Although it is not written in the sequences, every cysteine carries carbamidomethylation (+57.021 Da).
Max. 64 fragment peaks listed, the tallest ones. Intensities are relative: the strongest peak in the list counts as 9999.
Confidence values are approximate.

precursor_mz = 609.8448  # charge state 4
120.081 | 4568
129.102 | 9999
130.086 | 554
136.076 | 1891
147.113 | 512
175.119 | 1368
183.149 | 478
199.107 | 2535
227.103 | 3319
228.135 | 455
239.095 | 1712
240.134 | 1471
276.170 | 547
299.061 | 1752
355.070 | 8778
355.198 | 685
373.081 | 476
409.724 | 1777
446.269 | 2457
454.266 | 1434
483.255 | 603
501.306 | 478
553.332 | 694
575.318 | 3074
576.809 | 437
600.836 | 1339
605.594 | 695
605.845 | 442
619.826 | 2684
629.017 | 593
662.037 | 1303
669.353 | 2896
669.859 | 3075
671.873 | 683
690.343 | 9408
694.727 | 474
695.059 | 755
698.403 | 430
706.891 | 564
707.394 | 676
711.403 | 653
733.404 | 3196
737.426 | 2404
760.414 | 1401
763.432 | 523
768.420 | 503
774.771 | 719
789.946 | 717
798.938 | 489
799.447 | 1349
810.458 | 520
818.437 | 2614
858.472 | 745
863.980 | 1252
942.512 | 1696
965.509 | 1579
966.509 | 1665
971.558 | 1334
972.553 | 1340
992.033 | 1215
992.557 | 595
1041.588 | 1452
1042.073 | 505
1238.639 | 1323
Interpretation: PEKVVSAFLKVSSVFKDEATVR
Estimated confidence: 99%
Mods: none
Calculated mass: 2435.3424 Da
Precursor mass error: +3.1 ppm
Bond coverage: 15 of 21
Protein match: Ran GTPase-activating protein 1 (RANGAP1, P46060)
Residues: 466-487
Neutral mass: 2435.350 Da
Stretches of unproven order: P1-E2, S6-A7, S12-V14, A19-V21
Peak identities:
120.081 | 4568 imm(F)
129.102 | 9999 ?
130.086 | 554 ?
136.076 | 1891 ?
147.113 | 512 ?
175.119 | 1368 y1
183.149 | 478 ?
199.107 | 2535 a2
227.103 | 3319 b2
228.135 | 455 ?
239.095 | 1712 ?
240.134 | 1471 ?
276.170 | 547 int FK
299.061 | 1752 ?
355.070 | 8778 ?
355.198 | 685 b3
373.081 | 476 ?
409.724 | 1777 y7^2
446.269 | 2457 y4
454.266 | 1434 b4
483.255 | 603 y8^2
501.306 | 478 ?
553.332 | 694 b5
575.318 | 3074 y5
576.809 | 437 ?
600.836 | 1339 ?
605.594 | 695 p-17^4
605.845 | 442 p-17^4+i
619.826 | 2684 y11^2
629.017 | 593 ?
662.037 | 1303 ?
669.353 | 2896 y12^2
669.859 | 3075 y12^2+i
671.873 | 683 ?
690.343 | 9408 y6
694.727 | 474 y19^3
695.059 | 755 y19^3+i
698.403 | 430 ?
706.891 | 564 ?
707.394 | 676 ?
711.403 | 653 b7
733.404 | 3196 y13^2
737.426 | 2404 y20^3
760.414 | 1401 ?
763.432 | 523 ?
768.420 | 503 ?
774.771 | 719 ?
789.946 | 717 y14^2
798.938 | 489 ?
799.447 | 1349 ?
810.458 | 520 ?
818.437 | 2614 y7
858.472 | 745 b8
863.980 | 1252 ?
942.512 | 1696 y17^2
965.509 | 1579 y8
966.509 | 1665 y8+i
971.558 | 1334 b9
972.553 | 1340 b9+i
992.033 | 1215 ?
992.557 | 595 ?
1041.588 | 1452 y19^2
1042.073 | 505 ?
1238.639 | 1323 y11

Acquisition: This one is from Homo sapiens. Which fragmentation method? HCD.